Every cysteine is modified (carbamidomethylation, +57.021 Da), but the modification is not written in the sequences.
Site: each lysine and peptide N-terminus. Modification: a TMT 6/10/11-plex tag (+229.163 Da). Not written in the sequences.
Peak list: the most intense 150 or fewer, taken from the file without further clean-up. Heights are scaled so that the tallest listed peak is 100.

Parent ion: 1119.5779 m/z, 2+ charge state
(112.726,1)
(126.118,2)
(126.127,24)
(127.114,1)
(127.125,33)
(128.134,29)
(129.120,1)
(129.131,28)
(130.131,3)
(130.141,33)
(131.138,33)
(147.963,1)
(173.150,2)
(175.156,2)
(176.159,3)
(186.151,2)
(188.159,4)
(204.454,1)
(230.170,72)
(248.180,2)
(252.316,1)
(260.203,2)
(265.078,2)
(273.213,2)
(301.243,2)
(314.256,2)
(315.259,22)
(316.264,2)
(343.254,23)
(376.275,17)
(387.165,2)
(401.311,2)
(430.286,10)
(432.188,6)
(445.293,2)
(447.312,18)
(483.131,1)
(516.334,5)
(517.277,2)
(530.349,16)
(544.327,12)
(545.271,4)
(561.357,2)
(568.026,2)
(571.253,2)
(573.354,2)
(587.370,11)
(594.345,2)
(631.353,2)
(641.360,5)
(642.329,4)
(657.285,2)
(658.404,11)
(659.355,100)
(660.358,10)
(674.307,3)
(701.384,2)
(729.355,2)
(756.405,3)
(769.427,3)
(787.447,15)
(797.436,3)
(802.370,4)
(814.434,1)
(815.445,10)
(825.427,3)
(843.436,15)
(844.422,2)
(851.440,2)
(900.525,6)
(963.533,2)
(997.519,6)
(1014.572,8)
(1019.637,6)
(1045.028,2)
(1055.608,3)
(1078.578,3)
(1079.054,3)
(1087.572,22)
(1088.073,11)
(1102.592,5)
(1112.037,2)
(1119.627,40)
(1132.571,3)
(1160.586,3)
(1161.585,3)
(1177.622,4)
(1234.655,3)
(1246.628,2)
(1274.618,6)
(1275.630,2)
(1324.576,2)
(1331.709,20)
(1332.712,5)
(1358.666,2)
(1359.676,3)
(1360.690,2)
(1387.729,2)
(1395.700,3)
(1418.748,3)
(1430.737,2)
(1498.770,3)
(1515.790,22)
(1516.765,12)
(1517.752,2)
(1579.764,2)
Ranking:
#1 ISNDPSPGYNIEQM[Oxidation]AK, 99%
Elemental formula: C91[13C]8H158N22[15N]2O32S
Calculated mass: 2237.1404 Da
Error: +0.4 ppm
Share of listed intensity explained: 80%
Bond coverage: 14 of 15
Neutral mass: 2237.141 Da
Stretches of unproven order: P7-G8
Assigned peaks:
- y1, 376.275
- y2, 447.312
- y3, 594.345
- y5, 851.440
- y7, 1078.578
- y10, 1395.700
- y12, 1579.764
- b1, 343.254
- b2, 430.286
- b3, 544.327
- b4, 659.355
- b5, 756.405
- b6, 843.436
- b8, 997.519
- b9, 1160.586
- b10, 1274.618
- b11, 1387.729
- b12, 1516.765
- y3-CH4SO, 530.349
- y4-CH4SO, 658.404
- y5-CH4SO, 787.447
- y7-CH4SO, 1014.572
- y9-CH4SO, 1234.655
- y10-CH4SO, 1331.709
- y11-CH4SO, 1418.748
- y12-CH4SO, 1515.790
- b4-NH3, 642.329
- b6-H2O, 825.427
- a1, 315.259
- a3, 516.334
- a6, 815.445
- a10, 1246.628
- p-CH4SO++, 1087.572
- PGYN internal, 432.188
- PGYNI internal, 545.271
- whole tag, 230.170
- reporter, 126.118
- reporter, 126.127
- reporter, 127.125
- reporter, 128.134
- reporter, 129.131
- reporter, 130.131
- reporter, 130.141
- reporter, 131.138
- a1 iso1, 316.264
- b4 iso1, 660.358
- p-CH4SO++ iso1, 1088.073
- b9 iso1, 1161.585
- b10 iso1, 1275.630
- y10-CH4SO iso1, 1332.712

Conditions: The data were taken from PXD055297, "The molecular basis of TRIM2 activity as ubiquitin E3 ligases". Species listed for the study: Homo sapiens and Mus musculus. Sample conditions: method: TMT isobaric labelling, high pH reversed-phase fractionation, nanoLC-MS/MS DDA; fraction: fraction 11. Protease: trypsin. Ions fragmented via HCD.